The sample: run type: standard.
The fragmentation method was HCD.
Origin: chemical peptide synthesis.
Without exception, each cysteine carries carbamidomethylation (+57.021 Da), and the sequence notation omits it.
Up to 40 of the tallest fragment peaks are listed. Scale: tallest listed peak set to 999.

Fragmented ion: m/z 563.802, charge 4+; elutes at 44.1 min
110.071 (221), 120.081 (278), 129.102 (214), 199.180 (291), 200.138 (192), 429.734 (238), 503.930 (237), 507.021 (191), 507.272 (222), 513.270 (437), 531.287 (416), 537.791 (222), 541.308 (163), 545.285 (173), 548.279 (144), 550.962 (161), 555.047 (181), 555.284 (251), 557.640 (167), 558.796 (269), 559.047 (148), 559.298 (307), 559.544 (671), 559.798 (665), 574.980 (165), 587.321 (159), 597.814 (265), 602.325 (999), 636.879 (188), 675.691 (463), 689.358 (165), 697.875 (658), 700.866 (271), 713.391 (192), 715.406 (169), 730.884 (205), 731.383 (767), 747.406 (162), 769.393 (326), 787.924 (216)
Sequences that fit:
1) NLHEHKVSLVENHLAGLEGR | almost certain
PTMs: none; Formula: C97H158N32O30; Monoisotopic mass: 2251.1822 Da; Intensity explained: 65%; Bonds covered: 11 of 19; Residues whose order the peaks leave open: H3-H5, S8-L9, E11-N12, G16-R20
Ion assignments: 602.33: y6 | 559.54: p-NH3⁴⁺ | 559.80: p-NH3⁴⁺+i | 697.88: y13²⁺ | 675.69: y18³⁺ | 513.27: b13³⁺ | 531.29: y5 | 769.39: b13²⁺ | 559.30: p-H2O⁴⁺ | 700.87: b12²⁺ | 597.81: y11²⁺ | 429.73: b7²⁺ | 507.27: y18⁴⁺+i | 110.07: imm. H | 200.14: a2 | 713.39: y19³⁺ | 507.02: y18⁴⁺ | 715.41: y7 | 689.36: y13-NH3²⁺ | 541.31: y15³⁺ | 747.41: y14²⁺ | 550.96: b14³⁺ | 548.28: y10²⁺